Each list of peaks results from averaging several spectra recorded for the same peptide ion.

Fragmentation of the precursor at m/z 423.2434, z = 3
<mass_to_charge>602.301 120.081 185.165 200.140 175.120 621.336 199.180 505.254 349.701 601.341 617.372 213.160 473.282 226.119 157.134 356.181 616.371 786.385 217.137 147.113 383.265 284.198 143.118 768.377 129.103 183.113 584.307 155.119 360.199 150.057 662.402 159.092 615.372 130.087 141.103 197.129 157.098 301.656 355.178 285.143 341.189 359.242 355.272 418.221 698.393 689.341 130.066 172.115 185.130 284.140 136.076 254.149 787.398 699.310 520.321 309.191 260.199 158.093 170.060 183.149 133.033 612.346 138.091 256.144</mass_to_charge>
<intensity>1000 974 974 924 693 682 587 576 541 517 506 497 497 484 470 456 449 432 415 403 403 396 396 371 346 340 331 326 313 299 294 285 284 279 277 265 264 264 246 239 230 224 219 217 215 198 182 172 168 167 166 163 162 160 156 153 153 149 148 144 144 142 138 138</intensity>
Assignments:
ion	m/z
y1	175.120
y3	418.221
y4	505.254
y5	602.301
y5^2+	301.656
y6	689.341
y7	786.385
b2	213.160
b3	284.198
b4	383.265
y1-17	158.093
y7-18	768.377
a2	185.165
a4	355.272
immonium W	159.092
y7 13C	787.398
ID: LVAVVPSPSWGR (confident, 99%)
Mods: none
Calculated mass: 1266.7085 Da
Share of listed intensity explained: 31%
Cleavages seen: 9 of 11
Protein: Oligopeptidase A (prlC, P27298)
Organism: Escherichia coli
Order not shown by the fragments: L1-V2, W10-G11

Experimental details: Sample source (organism): Escherichia coli. Tandem mass spectra were obtained by HCD.